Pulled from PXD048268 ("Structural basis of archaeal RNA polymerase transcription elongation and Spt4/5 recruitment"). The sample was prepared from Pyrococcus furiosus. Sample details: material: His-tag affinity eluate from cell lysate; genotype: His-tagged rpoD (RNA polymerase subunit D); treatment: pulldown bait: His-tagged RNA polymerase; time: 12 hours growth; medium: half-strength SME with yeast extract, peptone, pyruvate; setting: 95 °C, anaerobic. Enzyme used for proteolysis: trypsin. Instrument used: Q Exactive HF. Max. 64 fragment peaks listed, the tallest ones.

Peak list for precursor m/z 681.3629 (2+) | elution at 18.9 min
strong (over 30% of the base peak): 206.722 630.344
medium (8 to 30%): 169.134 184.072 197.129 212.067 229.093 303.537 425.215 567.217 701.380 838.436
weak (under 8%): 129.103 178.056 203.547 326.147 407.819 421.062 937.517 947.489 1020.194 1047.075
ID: NNPVVHAPVGTEK
How sure: 0.99
Mods: none
Calculated monoisotopic mass: 1360.7099 Da
Precursor mass error: +1.0 ppm
Intensity explained: 39%
Cleavages seen: 6 of 12
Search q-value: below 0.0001
Neutral mass: 1360.711 Da
Order taken from the database: P8-K13
Fragment assignments:
- 630.34: y6
- 701.38: y7
- 838.44: y8
- 937.52: y9
- 229.09: b2
- 326.15: b3
- 425.22: b4
- 129.10: y1-18
- 212.07: b2-17